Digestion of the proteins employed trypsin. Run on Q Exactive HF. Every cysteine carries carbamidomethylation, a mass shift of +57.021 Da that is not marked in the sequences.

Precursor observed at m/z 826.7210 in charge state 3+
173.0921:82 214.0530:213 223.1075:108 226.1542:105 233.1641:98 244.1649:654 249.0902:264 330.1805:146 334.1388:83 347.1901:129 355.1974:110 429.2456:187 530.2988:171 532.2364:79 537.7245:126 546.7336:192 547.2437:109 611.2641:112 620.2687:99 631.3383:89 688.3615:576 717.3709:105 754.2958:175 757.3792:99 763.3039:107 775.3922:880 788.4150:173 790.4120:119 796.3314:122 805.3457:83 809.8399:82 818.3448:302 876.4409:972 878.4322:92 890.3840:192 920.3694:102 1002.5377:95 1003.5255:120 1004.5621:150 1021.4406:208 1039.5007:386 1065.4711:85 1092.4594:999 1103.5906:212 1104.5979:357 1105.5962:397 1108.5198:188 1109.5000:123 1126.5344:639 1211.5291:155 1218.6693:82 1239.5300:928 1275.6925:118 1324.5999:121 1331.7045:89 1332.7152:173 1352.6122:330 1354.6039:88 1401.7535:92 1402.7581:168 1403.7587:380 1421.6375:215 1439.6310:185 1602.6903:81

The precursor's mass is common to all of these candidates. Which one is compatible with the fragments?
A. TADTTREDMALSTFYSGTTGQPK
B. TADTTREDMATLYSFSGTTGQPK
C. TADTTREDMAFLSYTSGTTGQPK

C (TADTTREDMAFLSYTSGTTGQPK). Ion types: b and y; matched: 11 for A, 11 for B and 16 for C.

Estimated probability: 99%
What each peak is:
173.0921,b2
226.1542,y2-H2O
244.1649,y2
355.1974,y3-NH3
429.2456,y4
537.7245,b10-H2O^2
546.7336,b10^2
611.2641,b11-H2O^2
620.2687,b11^2
631.3383,y6
688.3615,y7
757.3792,y8-H2O
775.3922,y8
876.4409,y9
890.3840,b8
1039.5007,y10
1092.4594,b10
1108.5198,y11-H2O
1109.5000,y11-NH3
1126.5344,y11
1211.5291,a11
1239.5300,b11
1352.6122,b12
1421.6375,b13-H2O
1439.6310,b13
Further peaks fit a co-eluting peptide: TM(ox)AGGITTIAGEAIAEK, 2+, precursor 825.42. Ions: b2 249.0902, y3 347.1901, y7 717.3709, y8 788.4150, y10 1002.5377, y11 1103.5906, y15 1401.7535